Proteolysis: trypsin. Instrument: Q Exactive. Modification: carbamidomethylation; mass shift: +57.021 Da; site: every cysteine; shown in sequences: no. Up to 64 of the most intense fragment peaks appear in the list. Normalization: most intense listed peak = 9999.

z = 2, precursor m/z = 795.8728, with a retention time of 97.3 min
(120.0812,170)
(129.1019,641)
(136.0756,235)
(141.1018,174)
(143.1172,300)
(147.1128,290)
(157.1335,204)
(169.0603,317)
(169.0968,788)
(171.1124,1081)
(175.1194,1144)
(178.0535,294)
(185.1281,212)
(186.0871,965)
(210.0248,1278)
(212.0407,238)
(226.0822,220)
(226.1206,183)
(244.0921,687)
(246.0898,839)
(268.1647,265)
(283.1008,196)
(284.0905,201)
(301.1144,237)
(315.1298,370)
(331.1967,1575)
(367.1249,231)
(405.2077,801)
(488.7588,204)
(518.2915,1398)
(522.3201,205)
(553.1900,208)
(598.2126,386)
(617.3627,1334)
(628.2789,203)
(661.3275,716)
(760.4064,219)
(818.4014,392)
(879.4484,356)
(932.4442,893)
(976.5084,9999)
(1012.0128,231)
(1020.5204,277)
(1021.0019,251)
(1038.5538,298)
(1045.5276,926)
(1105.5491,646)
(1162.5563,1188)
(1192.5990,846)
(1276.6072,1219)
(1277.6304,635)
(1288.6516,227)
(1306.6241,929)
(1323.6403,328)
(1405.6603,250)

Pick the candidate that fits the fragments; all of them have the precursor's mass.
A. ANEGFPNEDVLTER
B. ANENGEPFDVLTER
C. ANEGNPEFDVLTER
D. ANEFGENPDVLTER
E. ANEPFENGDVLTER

Option B: ANENGEPFDVLTER.

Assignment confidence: 0.99
Marked peaks:
m/z 120.08: imm F
m/z 169.06: b2-NH3+
m/z 175.12: y1+
m/z 186.09: b2+
m/z 226.08: internal-NE-H2O
m/z 244.09: internal-NE
m/z 283.10: internal-ENG-H2O
m/z 301.11: internal-ENG
m/z 315.13: b3+
m/z 405.21: y3+
m/z 488.76: y8++
m/z 518.29: y4+
m/z 598.21: b6-NH3+
m/z 617.36: y5+
m/z 879.45: y7+
m/z 976.51: y8+
m/z 1105.55: y9+
m/z 1162.56: y10+
m/z 1276.61: y11+
m/z 1405.66: y12+